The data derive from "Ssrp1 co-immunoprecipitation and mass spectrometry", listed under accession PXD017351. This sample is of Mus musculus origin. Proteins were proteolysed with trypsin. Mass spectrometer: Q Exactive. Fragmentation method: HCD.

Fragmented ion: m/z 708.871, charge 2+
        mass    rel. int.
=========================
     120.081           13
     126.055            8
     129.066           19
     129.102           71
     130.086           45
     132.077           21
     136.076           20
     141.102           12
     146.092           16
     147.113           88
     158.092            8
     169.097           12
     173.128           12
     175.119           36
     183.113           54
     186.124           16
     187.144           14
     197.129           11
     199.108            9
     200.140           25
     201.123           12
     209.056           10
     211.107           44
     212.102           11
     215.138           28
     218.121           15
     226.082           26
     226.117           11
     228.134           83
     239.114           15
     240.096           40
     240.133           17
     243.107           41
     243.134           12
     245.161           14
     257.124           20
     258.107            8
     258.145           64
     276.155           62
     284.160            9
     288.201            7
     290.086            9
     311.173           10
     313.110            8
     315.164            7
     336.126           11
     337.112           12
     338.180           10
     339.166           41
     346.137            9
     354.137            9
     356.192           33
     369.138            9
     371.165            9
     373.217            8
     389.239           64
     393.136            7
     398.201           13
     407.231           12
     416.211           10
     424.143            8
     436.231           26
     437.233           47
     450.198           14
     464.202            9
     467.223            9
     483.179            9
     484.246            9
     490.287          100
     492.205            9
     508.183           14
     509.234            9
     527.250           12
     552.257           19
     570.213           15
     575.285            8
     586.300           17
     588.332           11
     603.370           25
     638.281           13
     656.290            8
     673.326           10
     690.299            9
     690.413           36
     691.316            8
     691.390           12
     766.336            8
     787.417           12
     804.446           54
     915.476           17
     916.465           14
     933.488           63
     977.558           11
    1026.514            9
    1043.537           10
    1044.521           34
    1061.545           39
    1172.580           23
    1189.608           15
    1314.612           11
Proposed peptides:
#1 LNQQENSLTLEK 99%
PTMs: none | Chemical formula: C59H101N17O23 | Bond coverage: 9 of 11 | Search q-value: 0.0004 | Taxon: Mus musculus | Order not shown by the fragments: L1-N2, N6-S7
Ions assigned: 129.102 [y1-18], 130.086 [y1-17], 147.113 [y1], 173.128 [internal-SL-28], 183.113 [internal-SL-18], 187.144 [internal-LT-28], 197.129 [internal-LT-18], 200.140 [a2], 201.123 [internal-SL], 211.107 [b2-17], 215.138 [internal-LT], 228.134 [b2], 240.096 [internal-QE-18], 243.107 [internal-NQ], 243.134 [internal-LE], 257.124 [internal-QQ], 258.107 [internal-QE], 258.145 [y2-18], 276.155 [y2], 315.164 [internal-NSL], 338.180 [b3-18], 339.166 [b3-17], 356.192 [b3], 371.165 [internal-NQQ], 389.239 [y3], 416.211 [internal-NSLT], 467.223 [b4-17], 490.287 [y4], 586.300 [y10-18(2+)], 603.370 [y5], 787.417 [y7-17], 804.446 [y7], 915.476 [y8-18], 916.465 [y8-17], 933.488 [y8], 1043.537 [y9-18], 1044.521 [y9-17], 1061.545 [y9], 1172.580 [y10-17], 1189.608 [y10]